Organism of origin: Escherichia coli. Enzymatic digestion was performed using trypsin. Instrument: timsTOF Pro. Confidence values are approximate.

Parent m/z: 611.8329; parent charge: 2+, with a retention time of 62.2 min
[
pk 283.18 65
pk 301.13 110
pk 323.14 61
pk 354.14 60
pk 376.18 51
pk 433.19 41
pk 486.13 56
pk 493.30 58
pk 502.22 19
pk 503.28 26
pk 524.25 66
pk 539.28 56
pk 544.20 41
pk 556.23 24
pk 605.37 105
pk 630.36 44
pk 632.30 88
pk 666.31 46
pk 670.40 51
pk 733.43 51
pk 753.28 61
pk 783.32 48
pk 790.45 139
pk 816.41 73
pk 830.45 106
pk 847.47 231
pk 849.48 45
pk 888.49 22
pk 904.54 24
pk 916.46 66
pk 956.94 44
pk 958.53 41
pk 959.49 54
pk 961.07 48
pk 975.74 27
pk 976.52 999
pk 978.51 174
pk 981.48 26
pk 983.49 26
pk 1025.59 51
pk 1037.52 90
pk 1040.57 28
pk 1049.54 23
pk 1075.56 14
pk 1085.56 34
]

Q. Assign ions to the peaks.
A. [(376.18, "b_3"), (605.37, "y_5"), (733.43, "y_6"), (790.45, "y_7"), (830.45, "y_8-17"), (847.47, "y_8"), (959.49, "y_9-17"), (976.52, "y_9")]

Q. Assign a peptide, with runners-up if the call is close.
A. FVEGGQLGIFR
Match confidence: 0.99

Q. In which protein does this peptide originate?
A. Hydrogenase-1 large chain (hyaB, P0ACD8), residues 173 to 183.

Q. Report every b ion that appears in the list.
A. b3.